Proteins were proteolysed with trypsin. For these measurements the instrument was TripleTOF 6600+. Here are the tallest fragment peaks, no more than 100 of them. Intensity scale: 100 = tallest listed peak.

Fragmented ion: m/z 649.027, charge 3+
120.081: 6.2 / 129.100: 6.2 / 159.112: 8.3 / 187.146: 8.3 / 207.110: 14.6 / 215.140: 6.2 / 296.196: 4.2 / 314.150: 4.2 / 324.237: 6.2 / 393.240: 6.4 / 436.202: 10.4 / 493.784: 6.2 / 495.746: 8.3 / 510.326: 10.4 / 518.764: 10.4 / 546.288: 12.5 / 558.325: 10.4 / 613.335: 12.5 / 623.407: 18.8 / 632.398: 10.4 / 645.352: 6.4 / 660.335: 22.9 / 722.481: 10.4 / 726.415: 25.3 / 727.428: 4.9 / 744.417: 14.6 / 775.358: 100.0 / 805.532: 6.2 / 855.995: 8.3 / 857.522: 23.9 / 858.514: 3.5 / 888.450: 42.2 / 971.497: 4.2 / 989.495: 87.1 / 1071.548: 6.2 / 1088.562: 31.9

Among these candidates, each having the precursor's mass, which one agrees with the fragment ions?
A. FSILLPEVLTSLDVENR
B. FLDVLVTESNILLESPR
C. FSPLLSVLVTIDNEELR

FSPLLSVLVTIDNEELR (C). b and y ions matched to peaks: 1 for A, 0 for B and 11 for C.

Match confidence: high
Labelled peaks:
120.081 → immonium F
187.146 → int TI-CO
207.110 → a2
215.140 → int TI
314.150 → b3-H2O
510.326 → int PLLSV
546.288 → y4
558.325 → b5
645.352 → b6
660.335 → y5
726.415 → b7-H2O
744.417 → b7
775.358 → y6
855.995 → y15++
857.522 → b8
888.450 → y7
971.497 → y8-H2O
989.495 → y8
1071.548 → y9-NH3
1088.562 → y9